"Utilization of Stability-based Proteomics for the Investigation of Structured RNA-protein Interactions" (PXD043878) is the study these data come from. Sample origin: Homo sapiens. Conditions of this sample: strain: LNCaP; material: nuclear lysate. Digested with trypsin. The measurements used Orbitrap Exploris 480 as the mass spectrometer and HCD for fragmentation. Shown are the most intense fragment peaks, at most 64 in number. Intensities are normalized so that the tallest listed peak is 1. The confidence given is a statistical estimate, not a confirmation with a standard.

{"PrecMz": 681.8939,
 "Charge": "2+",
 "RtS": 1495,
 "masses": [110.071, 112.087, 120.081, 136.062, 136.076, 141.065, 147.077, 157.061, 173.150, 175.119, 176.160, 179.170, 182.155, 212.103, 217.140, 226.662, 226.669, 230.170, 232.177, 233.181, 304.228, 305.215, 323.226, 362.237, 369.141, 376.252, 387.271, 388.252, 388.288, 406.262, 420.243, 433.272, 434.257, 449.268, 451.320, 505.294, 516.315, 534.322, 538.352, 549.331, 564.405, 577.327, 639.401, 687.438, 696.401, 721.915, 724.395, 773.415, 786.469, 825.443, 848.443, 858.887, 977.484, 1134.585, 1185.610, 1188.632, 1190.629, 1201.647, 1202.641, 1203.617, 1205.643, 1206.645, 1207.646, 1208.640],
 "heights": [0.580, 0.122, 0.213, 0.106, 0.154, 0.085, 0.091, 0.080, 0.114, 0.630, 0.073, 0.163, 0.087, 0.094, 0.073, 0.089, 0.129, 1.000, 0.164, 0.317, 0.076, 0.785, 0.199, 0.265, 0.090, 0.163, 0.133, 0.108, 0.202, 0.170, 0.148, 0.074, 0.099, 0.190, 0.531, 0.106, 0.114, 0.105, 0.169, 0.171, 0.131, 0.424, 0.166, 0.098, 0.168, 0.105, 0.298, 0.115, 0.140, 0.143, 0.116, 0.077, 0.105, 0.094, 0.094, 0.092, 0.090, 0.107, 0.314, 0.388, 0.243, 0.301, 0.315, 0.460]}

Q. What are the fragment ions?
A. y(1) 451.320; y(2) 538.352; y(3) 639.401; y(4) 786.469; b(1) 362.237; b(2) 449.268; b(3) 577.327; b(4) 724.395; b(5) 825.443; a(3) 549.331; a(4) 696.401; imm F 120.081; cleaved tag 305.215

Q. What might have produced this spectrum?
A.
1. (tmtpro)-GSQFTSK(tmtpro) | 99%

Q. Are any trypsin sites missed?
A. It has none.

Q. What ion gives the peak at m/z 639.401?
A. m/z 639.401 is due to y(3), that is, the last 3 residues (TSK), charge 1+.

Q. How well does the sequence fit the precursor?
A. A theoretical m/z of 681.8973 puts the error at -5.0 ppm.